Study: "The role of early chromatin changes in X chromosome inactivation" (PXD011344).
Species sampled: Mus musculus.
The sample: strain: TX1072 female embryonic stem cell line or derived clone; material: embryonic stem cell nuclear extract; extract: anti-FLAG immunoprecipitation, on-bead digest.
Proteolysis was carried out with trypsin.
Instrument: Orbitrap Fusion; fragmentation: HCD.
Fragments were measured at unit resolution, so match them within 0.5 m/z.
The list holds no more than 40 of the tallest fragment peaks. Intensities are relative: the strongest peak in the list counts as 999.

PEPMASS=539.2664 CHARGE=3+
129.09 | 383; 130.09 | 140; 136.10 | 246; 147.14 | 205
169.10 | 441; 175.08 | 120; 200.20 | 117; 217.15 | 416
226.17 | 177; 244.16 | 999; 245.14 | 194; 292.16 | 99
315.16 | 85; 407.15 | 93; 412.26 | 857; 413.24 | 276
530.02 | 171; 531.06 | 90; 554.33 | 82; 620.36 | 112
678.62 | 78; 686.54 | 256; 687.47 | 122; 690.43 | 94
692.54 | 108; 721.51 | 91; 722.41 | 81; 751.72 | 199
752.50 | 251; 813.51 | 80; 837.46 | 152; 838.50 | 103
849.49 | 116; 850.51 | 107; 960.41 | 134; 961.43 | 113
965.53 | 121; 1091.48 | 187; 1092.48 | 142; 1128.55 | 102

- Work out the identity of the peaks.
  147.14 -> y1 +K; 244.16 -> y2 +P; 315.16 -> y3 +A; 412.26 -> y4 +P; 690.43 -> y6 +YD; 837.46 -> y7 +F; 965.53 -> y8 +K; 1128.55 -> y9 +Y; 686.54 -> y11(2+) +DQ; 751.72 -> y12(2+) +M; 129.09 -> y1-H2O; 226.17 -> y2-H2O; 678.62 -> b11-NH3(2+); 217.15 -> a2; 136.10 -> imm(Y); 413.24 -> y4 13C; 838.50 -> y7 13C

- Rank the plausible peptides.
  IMDQYKFYDPAPK, 0.99

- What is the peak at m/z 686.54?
  It is y11(2+) at m/z 686.54: the last 11 residues (DQYKFYDPAPK), charge 2+.

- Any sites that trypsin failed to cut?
  1 found, after K6.

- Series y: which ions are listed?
  y1, y2, y3, y4, y6, y7, y8, y9, y11 and y12.